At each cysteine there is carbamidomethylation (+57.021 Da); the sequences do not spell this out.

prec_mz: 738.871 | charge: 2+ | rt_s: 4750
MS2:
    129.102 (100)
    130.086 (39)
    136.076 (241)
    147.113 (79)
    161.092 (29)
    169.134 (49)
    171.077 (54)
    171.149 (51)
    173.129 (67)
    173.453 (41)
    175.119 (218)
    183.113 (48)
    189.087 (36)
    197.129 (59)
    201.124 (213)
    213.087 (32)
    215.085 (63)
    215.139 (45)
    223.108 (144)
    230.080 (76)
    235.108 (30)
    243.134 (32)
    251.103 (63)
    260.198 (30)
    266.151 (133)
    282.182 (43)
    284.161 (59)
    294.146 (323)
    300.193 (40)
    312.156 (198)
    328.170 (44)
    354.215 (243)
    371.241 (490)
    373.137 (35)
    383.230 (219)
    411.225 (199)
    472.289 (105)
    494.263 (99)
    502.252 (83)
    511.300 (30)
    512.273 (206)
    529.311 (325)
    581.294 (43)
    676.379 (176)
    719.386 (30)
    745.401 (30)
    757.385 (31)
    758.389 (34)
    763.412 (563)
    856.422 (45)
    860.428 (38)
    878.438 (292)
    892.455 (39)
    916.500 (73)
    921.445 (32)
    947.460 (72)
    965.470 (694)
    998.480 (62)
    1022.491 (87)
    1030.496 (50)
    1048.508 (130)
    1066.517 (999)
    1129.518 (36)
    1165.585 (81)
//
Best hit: (pyro)-QTVVTSDSFGTPVR [99%]
Formula: C64H101N17O23 | Calculated monoisotopic mass: 1475.7256 Da | Intensity explained: 78% | Cleavages seen: 11 of 13 | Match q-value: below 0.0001 | From protein: TonB-dependent receptor plug domain protein (HMPREF0397_0113, D5RA78) | Residues: 30-43 | Protein's organism: Fusobacterium nucleatum | Order not shown by the fragments: Q1-T2, P12-V13
Fragment assignments: 1066.517 y10 | 965.470 y9 | 763.412 y7 | 371.241 y3 | 529.311 y5 | 294.146 b3-H2O | 878.438 y8 | 354.215 y3-NH3 | 383.230 a4 | 175.119 y1 | 201.124 int. TV | 512.273 b5 | 411.225 b4 | 312.156 b3 | 676.379 y6 | 1048.508 y10-H2O | 472.289 y4 | 494.263 b5-H2O | 1165.585 y11 | 947.460 y9-H2O | 173.129 int. TV-CO | 284.161 a3 | 197.129 int. PV | 171.077 int. TS-H2O | 169.134 int. PV-CO | 183.113 int. TV-H2O | 581.294 b6-H2O | 282.182 int. TVV-H2O | 300.193 int. TVV | 860.428 y8-H2O | 189.087 int. TS | 213.087 b2 | 511.300 y5-H2O | 745.401 y7-H2O | 235.108 int. SF | 161.092 int. TS-CO

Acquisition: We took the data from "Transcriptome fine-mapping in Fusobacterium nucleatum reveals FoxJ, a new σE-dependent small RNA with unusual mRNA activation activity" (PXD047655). Material from Fusobacterium nucleatum subsp. nucleatum ATCC 23726 was analysed. Conditions of this sample: strain: ATCC 23726; material: cells; genome: NZ_CP028109.1. Digested with trypsin. Precursors were fragmented using HCD; instrument: Orbitrap Fusion.